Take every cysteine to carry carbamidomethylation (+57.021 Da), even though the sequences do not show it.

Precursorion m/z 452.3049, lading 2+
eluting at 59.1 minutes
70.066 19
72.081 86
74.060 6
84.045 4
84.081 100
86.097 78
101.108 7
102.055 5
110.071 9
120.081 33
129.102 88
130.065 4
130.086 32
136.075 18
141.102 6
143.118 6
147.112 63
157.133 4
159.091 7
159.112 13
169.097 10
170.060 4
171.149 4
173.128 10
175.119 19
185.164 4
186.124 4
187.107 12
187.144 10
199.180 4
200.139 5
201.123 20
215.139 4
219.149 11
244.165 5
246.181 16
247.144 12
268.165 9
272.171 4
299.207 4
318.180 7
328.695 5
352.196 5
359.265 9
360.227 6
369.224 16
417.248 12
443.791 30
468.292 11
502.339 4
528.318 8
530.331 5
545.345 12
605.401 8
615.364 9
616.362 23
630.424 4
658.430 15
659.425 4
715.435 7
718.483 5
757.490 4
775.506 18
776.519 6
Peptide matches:
* KGLFVLVK [65%]
* KGIFVLVK [35%]
The I/L forms fit the peaks equally well.
Assignments, taking the likeliest candidate: 72.081 -> imm(V); 84.081 -> imm(K-NH3); 86.097 -> imm(L/I); 101.108 -> a1; 120.081 -> imm(F); 129.102 -> y1-H2O; 130.086 -> y1-NH3; 147.112 -> y1; 169.097 -> b2-NH3; 186.124 -> b2; 219.149 -> int(FV-CO); 246.181 -> y2; 247.144 -> int(FV); 299.207 -> b3; 318.180 -> int(GLF); 359.265 -> y3; 360.227 -> int(LFV); 417.248 -> int(GLFV); 443.791 -> parent-NH3(2+); 528.318 -> b5-NH3; 545.345 -> b5; 605.401 -> y5; 658.430 -> b6; 718.483 -> y6; 757.490 -> b7; 775.506 -> y7

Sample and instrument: Proteolysis was carried out with trypsin.